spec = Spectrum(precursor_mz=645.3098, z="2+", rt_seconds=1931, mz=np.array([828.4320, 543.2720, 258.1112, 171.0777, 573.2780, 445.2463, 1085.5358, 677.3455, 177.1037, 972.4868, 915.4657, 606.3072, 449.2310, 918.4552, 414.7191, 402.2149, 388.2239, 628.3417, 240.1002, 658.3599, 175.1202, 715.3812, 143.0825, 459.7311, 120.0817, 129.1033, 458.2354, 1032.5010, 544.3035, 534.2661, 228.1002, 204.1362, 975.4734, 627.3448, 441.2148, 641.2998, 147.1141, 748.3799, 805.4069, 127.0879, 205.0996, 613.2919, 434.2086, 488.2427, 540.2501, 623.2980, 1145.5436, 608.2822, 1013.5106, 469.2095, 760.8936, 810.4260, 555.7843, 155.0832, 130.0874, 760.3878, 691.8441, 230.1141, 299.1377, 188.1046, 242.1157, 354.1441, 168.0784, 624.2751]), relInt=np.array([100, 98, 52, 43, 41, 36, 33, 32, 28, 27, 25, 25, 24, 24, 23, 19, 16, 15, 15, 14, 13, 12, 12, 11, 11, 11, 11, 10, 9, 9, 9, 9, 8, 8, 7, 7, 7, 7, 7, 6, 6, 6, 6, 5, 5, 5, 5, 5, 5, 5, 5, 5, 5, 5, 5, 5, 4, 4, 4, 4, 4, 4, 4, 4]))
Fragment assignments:
120.0817	Imm-F
129.1033	y1-H2O
130.0874	y1-NH3
143.0825	P(+15.99)G-CO internal
147.1141	y1
171.0777	P(+15.99)G internal
177.1037	a2
204.1362	y2
205.0996	b2
240.1002	P(+15.99)GS-H2O internal
242.1157	GP(+15.99)A internal
258.1112	P(+15.99)GS internal
299.1377	GP(+15.99)AG internal
388.2239	y4
414.7191	y9++
441.2148	P(+15.99)GNVG internal
445.2463	y5
449.2310	y10-H2O++
458.2354	y10++
534.2661	y12-H2O++
543.2720	y12++
658.3599	y7
715.3812	y8
828.4320	y9
915.4657	y10
972.4868	y11
1085.5358	y12
Assignment: GFP(+15.99)GSP(+15.99)GNVGP(+15.99)AGK (75%)
Precursor neutral mass: 1288.605 Da

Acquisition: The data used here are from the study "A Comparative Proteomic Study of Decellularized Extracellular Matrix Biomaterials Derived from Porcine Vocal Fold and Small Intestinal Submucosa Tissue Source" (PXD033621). Derived from Sus scrofa. Sample details: material: small intestinal submucosa; treatment: decellularized (commercial). enzyme=trypsin. Spectra were acquired on Orbitrap Fusion.